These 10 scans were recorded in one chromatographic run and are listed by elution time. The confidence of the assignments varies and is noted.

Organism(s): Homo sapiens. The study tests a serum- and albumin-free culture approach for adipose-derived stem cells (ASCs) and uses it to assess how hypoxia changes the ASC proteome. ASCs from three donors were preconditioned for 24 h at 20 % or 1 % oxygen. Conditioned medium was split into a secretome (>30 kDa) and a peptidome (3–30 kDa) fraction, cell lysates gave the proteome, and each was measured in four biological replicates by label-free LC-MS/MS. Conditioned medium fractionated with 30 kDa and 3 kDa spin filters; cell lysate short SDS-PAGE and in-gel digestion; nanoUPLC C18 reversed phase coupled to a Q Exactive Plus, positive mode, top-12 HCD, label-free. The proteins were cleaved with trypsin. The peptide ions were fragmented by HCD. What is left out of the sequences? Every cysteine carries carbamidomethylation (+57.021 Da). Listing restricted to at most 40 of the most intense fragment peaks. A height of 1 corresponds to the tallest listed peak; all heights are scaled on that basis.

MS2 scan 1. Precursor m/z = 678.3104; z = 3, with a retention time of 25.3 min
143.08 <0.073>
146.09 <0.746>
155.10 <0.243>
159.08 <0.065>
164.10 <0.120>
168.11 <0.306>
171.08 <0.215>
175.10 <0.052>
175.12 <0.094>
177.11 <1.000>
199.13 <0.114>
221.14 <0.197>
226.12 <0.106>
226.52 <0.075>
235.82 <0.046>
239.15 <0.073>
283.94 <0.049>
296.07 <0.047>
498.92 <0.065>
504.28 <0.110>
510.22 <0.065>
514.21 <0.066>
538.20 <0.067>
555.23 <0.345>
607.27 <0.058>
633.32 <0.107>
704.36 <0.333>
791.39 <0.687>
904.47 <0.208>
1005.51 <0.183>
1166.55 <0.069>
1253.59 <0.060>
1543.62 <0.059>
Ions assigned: y7 = 791.39, b4 = 555.23, y6 = 704.36, y8 = 904.47, y9 = 1005.51, y4 = 504.28, y5 = 633.32, y1 = 175.12, b4-NH3 = 538.20, b8(2+) = 514.21
Sequence: KCEHPQSCTLSAEESIR at M+1
Confidence: fairly confident
Protein: Integrin beta-like protein 1 (ITGBL1, O95965) | Residues: 309-325 | Measured neutral mass: 2031.909 Da (M+1 peak)

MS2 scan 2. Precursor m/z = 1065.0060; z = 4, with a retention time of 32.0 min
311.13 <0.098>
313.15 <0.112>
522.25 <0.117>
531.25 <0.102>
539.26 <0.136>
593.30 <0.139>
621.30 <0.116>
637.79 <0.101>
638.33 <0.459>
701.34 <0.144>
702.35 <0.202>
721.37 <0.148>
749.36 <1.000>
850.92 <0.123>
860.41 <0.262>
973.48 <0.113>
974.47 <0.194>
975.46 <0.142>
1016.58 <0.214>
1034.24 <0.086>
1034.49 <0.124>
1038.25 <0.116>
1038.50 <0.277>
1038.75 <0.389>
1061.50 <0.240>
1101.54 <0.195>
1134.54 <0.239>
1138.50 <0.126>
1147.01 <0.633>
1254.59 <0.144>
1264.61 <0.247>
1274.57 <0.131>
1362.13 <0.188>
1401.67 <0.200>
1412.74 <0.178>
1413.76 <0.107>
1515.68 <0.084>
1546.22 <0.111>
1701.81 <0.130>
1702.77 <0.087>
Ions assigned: y18(2+) = 1147.01, y6 = 860.41, y9 = 1264.61, y29(3+) = 1134.54, y10 = 1401.67, y8 = 1101.54, b18-NH3(2+) = 974.47, y22(2+) = 1362.13, y10(2+) = 701.34, y20(2+) = 1254.59, y18-NH3(2+) = 1138.50, y13(2+) = 850.92, y7 = 973.48, PQS internal = 313.15
Sequence: (+42.01)-QAQQMVQPQSPVAVSQSKPGCYDNGKHYQINQQWER
Confidence: fairly confident
Mass error: +0.8 ppm | Protein: Fibronectin (FN1, P02751) | Residues: 32-67 | Measured neutral mass: 4255.995 Da

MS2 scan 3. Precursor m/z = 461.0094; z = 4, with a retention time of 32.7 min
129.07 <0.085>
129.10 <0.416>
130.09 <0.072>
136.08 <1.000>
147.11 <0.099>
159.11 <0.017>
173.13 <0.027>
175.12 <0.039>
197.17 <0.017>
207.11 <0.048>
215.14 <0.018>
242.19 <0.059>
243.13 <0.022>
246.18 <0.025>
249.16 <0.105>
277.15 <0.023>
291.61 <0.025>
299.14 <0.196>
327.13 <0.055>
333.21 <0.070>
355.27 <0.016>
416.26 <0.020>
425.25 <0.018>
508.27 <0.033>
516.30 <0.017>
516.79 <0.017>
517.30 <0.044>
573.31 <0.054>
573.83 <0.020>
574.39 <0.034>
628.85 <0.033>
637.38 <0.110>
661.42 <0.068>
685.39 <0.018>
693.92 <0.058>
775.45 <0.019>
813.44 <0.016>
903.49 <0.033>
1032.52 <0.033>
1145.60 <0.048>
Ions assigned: immonium Y = 136.08, y1-H2O = 129.10, YY-CO internal = 299.14, y11(2+) = 637.38, YL-CO internal = 249.16, y1 = 147.11, b2 = 129.07, y1-NH3 = 130.09, y3 = 333.21, y6 = 661.42, LK internal = 242.19, y12(2+) = 693.92, YY internal = 327.13, y13(3+) = 517.30, y5 = 574.39, y9-NH3(2+) = 508.27, y2 = 246.18, YL internal = 277.15, LE internal = 243.13, y13(2+) = 775.45, LE-CO internal = 215.14, y9(2+) = 516.79, LKL internal = 355.27
Sequence: GAYYLKLENQSLKSVK
Confidence: confident
Mass error: -0.5 ppm | Protein: 72 kDa type IV collagenase (MMP2, P08253) | Residues: 634-649 | Measured neutral mass: 1840.008 Da

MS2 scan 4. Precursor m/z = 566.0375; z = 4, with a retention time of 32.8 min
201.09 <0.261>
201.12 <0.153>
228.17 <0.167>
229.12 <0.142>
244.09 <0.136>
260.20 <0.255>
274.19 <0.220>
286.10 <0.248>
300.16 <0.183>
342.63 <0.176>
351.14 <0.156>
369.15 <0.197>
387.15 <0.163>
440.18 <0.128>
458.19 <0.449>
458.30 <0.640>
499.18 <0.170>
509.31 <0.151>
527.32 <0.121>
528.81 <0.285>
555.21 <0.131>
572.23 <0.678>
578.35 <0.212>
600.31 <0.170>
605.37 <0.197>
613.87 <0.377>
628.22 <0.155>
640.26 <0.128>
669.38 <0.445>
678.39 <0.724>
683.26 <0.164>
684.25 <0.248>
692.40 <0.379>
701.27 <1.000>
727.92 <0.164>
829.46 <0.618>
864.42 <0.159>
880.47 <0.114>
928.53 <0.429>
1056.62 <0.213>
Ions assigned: y12(2+) = 678.39, y4 = 458.30, y7 = 829.46, y12-H2O(2+) = 669.38, y8 = 928.53, y6 = 692.40, y11(2+) = 613.87, y9(2+) = 528.81, EA internal = 201.09, y2 = 260.20, y9 = 1056.62, y10(2+) = 578.35, y5 = 605.37, VEA internal = 300.16, VK internal = 228.17, y13(2+) = 727.92, EV-CO internal = 201.12, EV internal = 229.12, NE internal = 244.09
Sequence: (+42.01)-M(+15.99)DSTANEVEAVKVHSFPTLK
Confidence: fairly confident
Mass error: +7.2 ppm | Protein: Protein disulfide-isomerase (P4HB, P07237) | Residues: 425-444 | Measured neutral mass: 2260.121 Da

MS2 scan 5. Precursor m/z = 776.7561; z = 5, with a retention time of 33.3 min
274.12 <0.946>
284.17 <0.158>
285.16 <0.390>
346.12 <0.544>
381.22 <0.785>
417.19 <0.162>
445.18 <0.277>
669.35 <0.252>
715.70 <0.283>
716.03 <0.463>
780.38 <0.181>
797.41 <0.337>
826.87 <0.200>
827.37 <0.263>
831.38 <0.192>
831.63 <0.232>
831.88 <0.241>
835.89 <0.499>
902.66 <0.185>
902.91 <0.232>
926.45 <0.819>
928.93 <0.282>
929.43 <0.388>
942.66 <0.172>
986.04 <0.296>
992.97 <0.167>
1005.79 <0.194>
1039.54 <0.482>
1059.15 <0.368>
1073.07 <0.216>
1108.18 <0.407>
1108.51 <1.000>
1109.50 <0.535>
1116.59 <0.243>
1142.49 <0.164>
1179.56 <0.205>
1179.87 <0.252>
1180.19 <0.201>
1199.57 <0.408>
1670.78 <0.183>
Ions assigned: y28(3+) 13C = 1108.51, b2 = 274.12, y7 = 926.45, y3 = 381.22, CAN internal = 346.12, y13(2+) = 835.89, y8 = 1039.54, y9 = 1199.57, y28(3+) = 1108.18, ANV internal = 285.16, y15(2+) 13C = 929.43, y27(3+) = 1059.15, y6 = 797.41, y15(2+) = 928.93, CANV internal = 445.18, y5 = 669.35, y13 = 1670.78, y6-NH3 = 780.38, y16(2+) = 992.97, QCK internal = 417.19, y2 = 284.17
Sequence: ICANVFCGAGRECAVTEKGEPTCLCIEQCKPHK
Confidence: fairly confident
Mass error: -0.3 ppm | Protein: Follistatin-related protein 1 (FSTL1, Q12841) | Residues: 30-62 | Measured neutral mass: 3878.744 Da

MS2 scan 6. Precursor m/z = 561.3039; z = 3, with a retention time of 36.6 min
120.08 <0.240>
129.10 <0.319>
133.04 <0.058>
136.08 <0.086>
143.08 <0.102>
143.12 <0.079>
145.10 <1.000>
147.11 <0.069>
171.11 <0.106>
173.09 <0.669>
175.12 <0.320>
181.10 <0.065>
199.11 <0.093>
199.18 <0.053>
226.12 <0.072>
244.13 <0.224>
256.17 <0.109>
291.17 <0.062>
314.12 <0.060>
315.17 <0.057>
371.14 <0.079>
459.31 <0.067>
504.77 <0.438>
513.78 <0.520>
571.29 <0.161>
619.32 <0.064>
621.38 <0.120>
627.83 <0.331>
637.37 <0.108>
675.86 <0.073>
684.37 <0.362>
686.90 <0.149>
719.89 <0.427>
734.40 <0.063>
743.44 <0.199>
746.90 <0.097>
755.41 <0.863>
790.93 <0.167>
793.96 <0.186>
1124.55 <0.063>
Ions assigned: a2 = 145.10, y12(2+) = 755.41, b2 = 173.09, y7(2+) = 513.78, y7-H2O(2+) = 504.77, y11(2+) = 719.89, y10(2+) = 684.37, y9(2+) = 627.83, y1 = 175.12, immonium F = 120.08, b3 = 244.13, y13(2+) = 790.93, y8(2+) = 571.29, AAL internal = 256.17, AA internal = 143.08, y12-NH3(2+) = 746.90, immonium Y = 136.08, y10-NH3(2+) = 675.86, b3-H2O = 226.12, y3 = 459.31, y9-NH3(2+) = 619.32, y8-NH3 = 1124.55, y5-NH3 = 734.40, b4 = 315.17
Sequence: TAAALLDQFYEKRR
Confidence: confident
Mass error: -2.9 ppm | Protein: Sushi repeat-containing protein SRPX (SRPX, P78539) | Residues: 328-341 | Measured neutral mass: 1680.890 Da

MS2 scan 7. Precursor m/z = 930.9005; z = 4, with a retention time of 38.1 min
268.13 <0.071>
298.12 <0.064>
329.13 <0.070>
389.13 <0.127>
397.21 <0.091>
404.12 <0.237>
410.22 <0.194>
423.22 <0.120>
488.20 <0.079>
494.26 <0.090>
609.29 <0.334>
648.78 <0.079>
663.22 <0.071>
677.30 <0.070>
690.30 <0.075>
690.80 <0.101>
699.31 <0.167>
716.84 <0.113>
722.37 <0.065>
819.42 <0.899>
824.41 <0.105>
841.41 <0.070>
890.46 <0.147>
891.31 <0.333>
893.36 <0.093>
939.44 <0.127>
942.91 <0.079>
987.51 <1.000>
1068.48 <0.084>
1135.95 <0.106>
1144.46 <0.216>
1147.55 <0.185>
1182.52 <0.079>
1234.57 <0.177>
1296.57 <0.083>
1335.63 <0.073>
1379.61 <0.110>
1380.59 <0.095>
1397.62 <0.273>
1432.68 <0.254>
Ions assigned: y9 = 987.51, y7 = 819.42, y5 = 609.29, b12 = 1397.62, y13 = 1432.68, CQD internal = 404.12, b19(2+) = 1144.46, y7(2+) = 410.22, y10 = 1147.55, y11 = 1234.57, b12(2+) = 699.31, y8 = 890.46, b8 = 939.44, PMC internal = 389.13, y3 = 423.22, y13(2+) = 716.84, b12-H2O = 1379.61, b19-NH3(2+) = 1135.95, b7 = 824.41, b12-NH3(2+) = 690.80, b12-NH3 = 1380.59, PIGE internal = 397.21, y9(2+) = 494.26, b9 = 1068.48, b11 = 1296.57, b11(2+) = 648.78, b16(2+) = 942.91, PMCV internal = 488.20, b10 = 1182.52, b12-H2O(2+) = 690.30, y12 = 1335.63, CPA internal = 329.13, y6 = 722.37
Sequence: HGKVCELDENNTPMCVCQDPTSCPAPIGEFEK at M+1
Confidence: fairly confident
Protein: SPARC (SPARC, P09486) | Residues: 79-110 | Measured neutral mass: 3719.573 Da (M+1 peak)

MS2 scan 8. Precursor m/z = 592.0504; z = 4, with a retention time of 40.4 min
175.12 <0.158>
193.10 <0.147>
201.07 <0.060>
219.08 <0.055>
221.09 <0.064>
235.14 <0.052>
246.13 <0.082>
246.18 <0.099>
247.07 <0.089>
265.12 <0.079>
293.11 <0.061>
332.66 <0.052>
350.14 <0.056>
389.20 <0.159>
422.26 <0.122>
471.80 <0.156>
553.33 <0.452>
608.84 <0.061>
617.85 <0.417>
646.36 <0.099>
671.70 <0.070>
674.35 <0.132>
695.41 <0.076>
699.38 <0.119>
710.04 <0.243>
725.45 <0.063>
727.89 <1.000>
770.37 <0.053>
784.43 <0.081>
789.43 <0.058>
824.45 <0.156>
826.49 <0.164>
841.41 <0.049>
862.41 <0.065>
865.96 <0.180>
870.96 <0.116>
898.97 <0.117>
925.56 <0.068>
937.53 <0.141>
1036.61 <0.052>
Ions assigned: y12(2+) = 727.89, y9(2+) = 553.33, y10(2+) = 617.85, y14(2+) = 865.96, y7-NH3 = 826.49, y1 = 175.12, y8(2+) = 471.80, GY-CO internal = 193.10, y7(2+) = 422.26, y11(2+) = 699.38, y13(2+) = 784.43, YE-CO internal = 265.12, y8-NH3 = 925.56, GY internal = 221.09, y10-H2O(2+) = 608.84, YE internal = 293.11, GYE internal = 350.14
Sequence: (+42.01)-MDAKM(+15.99)YLGYEYVTAIRNLR
Confidence: tentative
Could also be: (+42.01)-M(+15.99)DAKMYLGYEYVTAIRNLR [tentative]
These differ only in where the modification sits.
Protein: Serotransferrin (TF, P02787) | Residues: 328-346 | Measured neutral mass: 2364.172 Da

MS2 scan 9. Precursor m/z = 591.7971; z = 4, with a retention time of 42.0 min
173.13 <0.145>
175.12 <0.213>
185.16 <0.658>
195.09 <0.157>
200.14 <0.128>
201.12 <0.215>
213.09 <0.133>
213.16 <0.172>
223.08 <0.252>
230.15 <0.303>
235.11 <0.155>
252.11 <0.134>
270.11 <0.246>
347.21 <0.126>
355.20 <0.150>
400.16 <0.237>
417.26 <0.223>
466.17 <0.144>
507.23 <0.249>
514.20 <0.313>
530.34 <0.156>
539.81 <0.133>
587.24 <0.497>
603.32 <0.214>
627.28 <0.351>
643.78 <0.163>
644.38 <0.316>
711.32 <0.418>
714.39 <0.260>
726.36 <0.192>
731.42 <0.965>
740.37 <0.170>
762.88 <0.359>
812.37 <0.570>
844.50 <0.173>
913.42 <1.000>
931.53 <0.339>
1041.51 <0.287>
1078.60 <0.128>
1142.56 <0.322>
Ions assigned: y8 = 913.42, a2 = 185.16, y7 = 812.37, y6 = 711.32, y14(2+) = 762.88, y10 = 1142.56, y9 = 1041.51, y4 = 507.23, PDG internal = 270.11, DFH internal = 400.16, y1 = 175.12, b2 = 213.16
Sequence: VLDFHN(+0.98)LPDGITKTTGFCATR
Confidence: tentative
Could also be: VLDFHNLPDGITKTTGFCATR at M+1 [tentative]
Either deamidation, or the instrument picked a heavier isotope.
Protein: Collagen alpha-1(V) chain (COL5A1, P20908) | Residues: 45-65 | Measured neutral mass: 2363.159 Da

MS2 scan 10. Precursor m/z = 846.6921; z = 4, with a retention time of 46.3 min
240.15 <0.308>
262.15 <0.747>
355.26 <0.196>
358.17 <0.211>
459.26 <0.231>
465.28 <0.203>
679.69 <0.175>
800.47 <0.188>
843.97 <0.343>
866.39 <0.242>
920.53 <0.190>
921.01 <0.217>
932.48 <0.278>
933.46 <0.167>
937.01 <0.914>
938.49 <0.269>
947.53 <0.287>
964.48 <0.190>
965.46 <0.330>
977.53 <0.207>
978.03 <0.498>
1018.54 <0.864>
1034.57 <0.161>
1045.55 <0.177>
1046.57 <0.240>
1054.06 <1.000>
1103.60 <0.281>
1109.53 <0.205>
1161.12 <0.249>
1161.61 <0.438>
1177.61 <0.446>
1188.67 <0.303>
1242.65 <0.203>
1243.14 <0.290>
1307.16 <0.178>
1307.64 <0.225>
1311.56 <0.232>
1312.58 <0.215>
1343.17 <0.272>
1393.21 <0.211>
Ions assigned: y18(2+) = 1054.06, y16(2+) = 937.01, y17(2+) = 1018.54, b11 = 1177.61, y14(2+) = 843.97, y8 = 947.53, y19(2+) = 1103.60, y20(2+) = 1161.12, y24(2+) = 1393.21, y21(2+) = 1242.65, y13(2+) = 800.47, y22(2+) = 1307.16, b10-NH3 = 1045.55
Sequence: VLVTGKTAEYDVAYGESHLFRVPSYQALLR at M+1
Confidence: fairly confident
Protein: Collagen alpha-1(VI) chain (COL6A1, P12109) | Residues: 985-1014 | Measured neutral mass: 3382.739 Da (M+1 peak)